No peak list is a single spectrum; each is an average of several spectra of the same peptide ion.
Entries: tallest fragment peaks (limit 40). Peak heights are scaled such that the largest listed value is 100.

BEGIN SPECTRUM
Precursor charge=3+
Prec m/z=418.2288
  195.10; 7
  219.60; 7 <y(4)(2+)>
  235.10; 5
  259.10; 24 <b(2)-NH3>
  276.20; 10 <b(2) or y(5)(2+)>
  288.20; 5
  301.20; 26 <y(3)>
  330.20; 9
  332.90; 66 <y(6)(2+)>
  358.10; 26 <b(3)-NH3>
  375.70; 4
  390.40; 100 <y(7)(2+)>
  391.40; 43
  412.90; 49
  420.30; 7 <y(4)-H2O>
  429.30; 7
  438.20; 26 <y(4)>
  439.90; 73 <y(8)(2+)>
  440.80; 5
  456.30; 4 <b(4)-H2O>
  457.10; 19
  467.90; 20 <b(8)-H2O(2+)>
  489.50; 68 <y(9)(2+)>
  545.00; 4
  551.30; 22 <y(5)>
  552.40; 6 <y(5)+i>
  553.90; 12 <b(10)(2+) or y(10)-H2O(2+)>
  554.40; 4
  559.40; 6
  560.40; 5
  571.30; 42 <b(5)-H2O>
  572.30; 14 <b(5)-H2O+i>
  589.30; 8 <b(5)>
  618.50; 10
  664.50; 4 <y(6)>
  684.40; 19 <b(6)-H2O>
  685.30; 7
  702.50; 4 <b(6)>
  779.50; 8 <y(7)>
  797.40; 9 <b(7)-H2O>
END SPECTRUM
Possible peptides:
  QM(ox)VVDILHPGK, confident
PTMs: oxidation on M2
Formula: C55H93N15O16S
Theoretical neutral mass: 1251.6645 Da
Explained intensity: 76%
Backbone bonds with an ion: 7 of 10

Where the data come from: The sample was obtained from Schizosaccharomyces pombe. The method of fragmentation was CID. Fragment m/z values are accurate only to about 0.5.